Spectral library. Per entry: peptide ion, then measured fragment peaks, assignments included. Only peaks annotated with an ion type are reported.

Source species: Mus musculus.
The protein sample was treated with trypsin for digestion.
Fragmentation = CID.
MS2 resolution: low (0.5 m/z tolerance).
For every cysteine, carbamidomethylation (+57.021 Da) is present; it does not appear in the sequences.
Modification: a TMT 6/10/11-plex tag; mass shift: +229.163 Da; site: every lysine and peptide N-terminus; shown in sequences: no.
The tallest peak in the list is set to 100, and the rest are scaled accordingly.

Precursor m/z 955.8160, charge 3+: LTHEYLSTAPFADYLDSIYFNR
1. 1620.49 (54) "y13"
2. 1376.43 (5) "y11"
3. 1346.56 (11) "b21^2"
4. 1306.34 (12) "y10 M+1"
5. 1305.32 (12) "y10"
6. 1289.53 (25) "b20^2"
7. 1246.63 (27) "b9 M+1"
8. 1245.46 (32) "b9"
9. 1228.40 (7) "b9-H2O M+1"
10. 1227.38 (8) "b9-H2O"
11. 1215.62 (32) "b19^2"
12. 1191.37 (6) "y9 M+1"
13. 1190.31 (11) "y9"
14. 1134.06 (26) "b18^2 or y19-H2O^2"
15. 1077.51 (10) "b17^2"
16. 1033.97 (23) "b16^2"
17. 1028.32 (10) "y8 M+1"
18. 1027.26 (14) "y8"
19. 976.71 (38) "b15^2"
20. 940.71 (10) "y16^2"
21. 920.05 (48) "b14^2"
22. 915.26 (14) "y7 M+1"
23. 914.24 (26) "y7"
24. 873.22 (7) "b5"
25. 846.65 (12) "y14^2"
26. 838.66 (39) "b13^2"
27. 811.02 (100) "y13^2"
28. 800.25 (8) "y6 M+1"
29. 799.14 (19) "y6"
30. 780.62 (8) "b12^2"
31. 745.55 (15) "b11^2"
32. 712.17 (7) "y5"
33. 710.18 (8) "b4"
34. 623.42 (27) "b9^2"
35. 600.23 (11) "y4 M+1"
36. 599.24 (46) "y4"
37. 587.74 (7) "b8^2"
38. 581.25 (6) "b3"
39. 537.15 (8) "b7^2"
40. 493.78 (46) "b6^2"
41. 437.32 (42) "b5^2"
42. 436.06 (13) "y3"
43. 355.85 (11) "b4^2"
Probability: 99%

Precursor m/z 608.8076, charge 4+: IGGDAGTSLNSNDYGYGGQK
1. 907.90 (31) "b16^2"
2. 826.50 (28) "b15^2"
3. 789.12 (19) "b14-H2O^2"
4. 772.98 (21) "y12^2"
5. 716.49 (100) "y11^2 or b13^2"
6. 659.53 (20) "y10^2"
7. 658.92 (13) "b12^2"
8. 618.38 (40) "y4"
9. 601.82 (18) "b11^2"
10. 572.24 (10) "b4"
11. 561.40 (30) "y3"
12. 558.31 (19) "b10^2"
13. 504.15 (22) "y2"
14. 501.44 (28) "y7^2 or b9^2"
15. 419.77 (10) "y6^2"
16. 391.20 (15) "y5^2"
17. 377.24 (10) "y1 M+1"
18. 376.20 (86) "y1"
19. 309.79 (28) "y4^2"
20. 252.71 (11) "y2^2"
Probability: 99%

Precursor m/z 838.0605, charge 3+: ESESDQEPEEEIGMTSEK
1. 1632.58 (5) "b12 M+1"
2. 1631.58 (4) "b12"
3. 1519.55 (4) "b11 M+1"
4. 1518.56 (4) "b11"
5. 1034.32 (37) "b7 or y16^2"
6. 995.72 (99) "b16-H2O^2"
7. 994.37 (4) "y7"
8. 961.22 (100) "b15^2"
9. 952.13 (16) "b15-H2O^2"
10. 910.69 (51) "b14^2"
11. 905.25 (5) "b6"
12. 882.32 (13) "y6 M+1"
13. 881.35 (27) "y6"
14. 863.29 (8) "y6-H2O"
15. 845.13 (42) "b13^2"
16. 832.25 (6) "parent-H2O^3"
17. 824.21 (8) "y5"
18. 759.96 (38) "b11^2"
19. 739.69 (10) "y11^2"
20. 694.42 (6) "y4 M+1"
21. 693.35 (27) "y4"
22. 593.28 (11) "y3 M+1"
23. 592.28 (43) "y3"
24. 574.23 (6) "y3-H2O"
25. 506.42 (12) "y2 M+1"
26. 505.34 (59) "y2"
27. 497.95 (4) "y7^2"
28. 487.24 (5) "y2-H2O"
29. 377.18 (5) "y1 M+1"
30. 376.31 (31) "y1"
Probability: 99%

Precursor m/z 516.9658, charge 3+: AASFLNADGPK
1. 720.05 (8) "b5 M+1"
2. 719.09 (14) "b5"
3. 645.12 (23) "y4"
4. 627.25 (22) "y4-H2O"
5. 587.29 (14) "b10^2"
6. 538.73 (62) "b9^2"
7. 501.36 (17) "b8-H2O^2"
8. 474.21 (8) "y2 M+1"
9. 473.23 (47) "y2"
10. 452.76 (100) "b7^2"
11. 417.29 (28) "b6^2"
12. 406.75 (22) "y6-H2O^2"
13. 377.24 (6) "y1 M+1"
14. 376.17 (38) "y1"
15. 360.24 (13) "b5^2"
16. 237.18 (14) "y2^2"
Probability: 99%